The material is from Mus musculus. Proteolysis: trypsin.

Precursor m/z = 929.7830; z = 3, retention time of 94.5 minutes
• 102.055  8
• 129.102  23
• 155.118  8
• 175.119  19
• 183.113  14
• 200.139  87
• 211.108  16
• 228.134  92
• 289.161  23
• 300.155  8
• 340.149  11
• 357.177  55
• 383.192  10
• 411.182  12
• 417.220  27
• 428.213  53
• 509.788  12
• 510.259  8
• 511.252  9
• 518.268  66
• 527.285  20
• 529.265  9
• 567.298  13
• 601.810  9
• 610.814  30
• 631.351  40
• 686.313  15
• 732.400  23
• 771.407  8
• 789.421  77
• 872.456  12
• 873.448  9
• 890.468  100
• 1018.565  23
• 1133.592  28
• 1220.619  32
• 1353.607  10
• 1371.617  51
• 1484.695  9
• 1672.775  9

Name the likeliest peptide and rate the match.
NLEAVETLGSTSTIC(+47.98)SDKTGTLTQNR (very likely)

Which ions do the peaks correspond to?
y1 at 175.119; y2 at 289.161; y3 at 417.220; y4 at 518.268; y5 at 631.351; y6 at 732.400; y7 at 789.421; y8 at 890.468; y9 at 1018.565; y9 2+ at 509.788; y10 at 1133.592; y10 2+ at 567.298; y11 at 1220.619; y11 2+ at 610.814; y12 at 1371.617; y12 2+ at 686.313; y13 at 1484.695; y15 at 1672.775; b2 at 228.134; b3 at 357.177; b4 at 428.213; b5 at 527.285; y7-H2O at 771.407; y8-H2O at 872.456; y8-NH3 at 873.448; y11-H2O 2+ at 601.810; y12-H2O at 1353.607; b2-NH3 at 211.108; b3-NH3 at 340.149; b5-NH3 at 510.259; a2 at 200.139; internal-EAV at 300.155; E immonium at 102.055